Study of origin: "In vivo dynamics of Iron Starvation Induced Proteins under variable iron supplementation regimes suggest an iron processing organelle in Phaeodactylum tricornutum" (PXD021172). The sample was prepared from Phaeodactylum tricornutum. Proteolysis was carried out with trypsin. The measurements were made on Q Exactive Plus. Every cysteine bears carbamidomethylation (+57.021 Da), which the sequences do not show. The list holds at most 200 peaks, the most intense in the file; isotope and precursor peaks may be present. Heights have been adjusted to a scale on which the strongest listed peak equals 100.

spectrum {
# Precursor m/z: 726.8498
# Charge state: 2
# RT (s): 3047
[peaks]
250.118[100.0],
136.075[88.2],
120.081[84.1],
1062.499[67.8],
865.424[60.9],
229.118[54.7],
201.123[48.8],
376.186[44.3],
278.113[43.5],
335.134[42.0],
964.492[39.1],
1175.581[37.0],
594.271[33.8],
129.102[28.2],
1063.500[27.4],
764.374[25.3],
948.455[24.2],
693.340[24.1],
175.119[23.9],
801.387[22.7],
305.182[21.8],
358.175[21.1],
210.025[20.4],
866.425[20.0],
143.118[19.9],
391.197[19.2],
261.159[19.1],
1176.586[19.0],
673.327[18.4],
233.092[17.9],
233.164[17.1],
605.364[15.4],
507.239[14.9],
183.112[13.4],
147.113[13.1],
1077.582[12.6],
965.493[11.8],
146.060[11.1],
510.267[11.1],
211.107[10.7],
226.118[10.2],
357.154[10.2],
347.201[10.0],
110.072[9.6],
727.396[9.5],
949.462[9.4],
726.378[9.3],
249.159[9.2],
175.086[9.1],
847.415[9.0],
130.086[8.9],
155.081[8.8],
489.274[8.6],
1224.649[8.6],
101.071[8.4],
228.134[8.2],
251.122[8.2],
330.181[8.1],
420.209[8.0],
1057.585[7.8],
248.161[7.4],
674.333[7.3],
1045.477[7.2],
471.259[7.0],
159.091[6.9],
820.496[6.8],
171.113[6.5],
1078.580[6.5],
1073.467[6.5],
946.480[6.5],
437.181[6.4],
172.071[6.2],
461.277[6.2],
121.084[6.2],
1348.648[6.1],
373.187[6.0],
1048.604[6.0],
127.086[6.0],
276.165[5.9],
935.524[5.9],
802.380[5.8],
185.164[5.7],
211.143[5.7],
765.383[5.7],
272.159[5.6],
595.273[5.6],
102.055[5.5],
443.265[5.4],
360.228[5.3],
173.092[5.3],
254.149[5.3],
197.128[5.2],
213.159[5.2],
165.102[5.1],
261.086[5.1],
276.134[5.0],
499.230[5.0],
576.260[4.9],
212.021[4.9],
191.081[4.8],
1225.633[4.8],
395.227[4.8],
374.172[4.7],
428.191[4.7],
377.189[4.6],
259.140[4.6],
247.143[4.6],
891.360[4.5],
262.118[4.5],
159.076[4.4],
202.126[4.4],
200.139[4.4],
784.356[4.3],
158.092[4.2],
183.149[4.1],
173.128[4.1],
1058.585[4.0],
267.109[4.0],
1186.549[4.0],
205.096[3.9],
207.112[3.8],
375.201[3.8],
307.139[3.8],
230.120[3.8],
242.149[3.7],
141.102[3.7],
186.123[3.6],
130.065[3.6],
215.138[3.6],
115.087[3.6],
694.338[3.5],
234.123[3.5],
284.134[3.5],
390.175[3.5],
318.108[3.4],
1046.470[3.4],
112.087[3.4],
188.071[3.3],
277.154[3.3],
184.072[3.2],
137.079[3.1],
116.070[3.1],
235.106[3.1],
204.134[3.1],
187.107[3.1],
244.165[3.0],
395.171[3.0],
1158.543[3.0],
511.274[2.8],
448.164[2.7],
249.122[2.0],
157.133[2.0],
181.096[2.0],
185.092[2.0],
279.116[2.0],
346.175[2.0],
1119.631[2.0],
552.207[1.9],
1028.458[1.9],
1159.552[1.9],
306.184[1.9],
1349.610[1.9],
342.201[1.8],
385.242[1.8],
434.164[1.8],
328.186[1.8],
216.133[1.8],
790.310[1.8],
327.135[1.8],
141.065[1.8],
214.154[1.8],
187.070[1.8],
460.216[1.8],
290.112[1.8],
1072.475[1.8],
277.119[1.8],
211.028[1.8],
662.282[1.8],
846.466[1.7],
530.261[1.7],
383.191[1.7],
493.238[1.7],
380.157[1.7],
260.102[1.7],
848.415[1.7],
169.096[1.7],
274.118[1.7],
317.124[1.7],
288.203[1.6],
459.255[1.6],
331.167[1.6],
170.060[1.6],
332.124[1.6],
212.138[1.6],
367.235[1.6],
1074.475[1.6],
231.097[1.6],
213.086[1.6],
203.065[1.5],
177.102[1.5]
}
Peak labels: 101.071 [Imm-Q]; 112.087 [Imm-R-NH3]; 120.081 [Imm-F]; 121.084 [Imm-F iso1]; 136.075 [Imm-Y]; 137.079 [Imm-Y iso1]; 158.092 [y1-NH3]; 175.119 [y1]; 250.118 [a2]; 251.122 [a2 iso1]; 259.140 [y2-NH3]; 260.102 [b2-H2O]; 261.086 [b2-NH3]; 276.165 [y2]; 278.113 [b2]; 279.116 [b2 iso1]; 347.201 [y3]; 373.187 [b3-H2O]; 374.172 [b3-NH3]; 375.201 [internal INF]; 390.175 [internal NFQ]; 391.197 [b3]; 493.238 [y4-NH3]; 510.267 [y4]; 511.274 [y4 iso1]; 673.327 [y5]; 674.333 [y5 iso1]; 784.356 [y6-NH3]; 801.387 [y6]; 948.455 [y7]; 949.462 [y7 iso1]; 1045.477 [y8-NH3]; 1062.499 [y8]; 1063.500 [y8 iso1]; 1175.581 [y9]; 1176.586 [y9 iso1]
Possible identities:
  NYINFQYYATR, probability 99%
Modifications: none
Theoretical neutral mass: 1451.6834 Da
Error: +1.2 ppm
Bonds covered: 9 of 10
Protein's organism: Phaeodactylum tricornutum
Order taken from the database: N1-Y2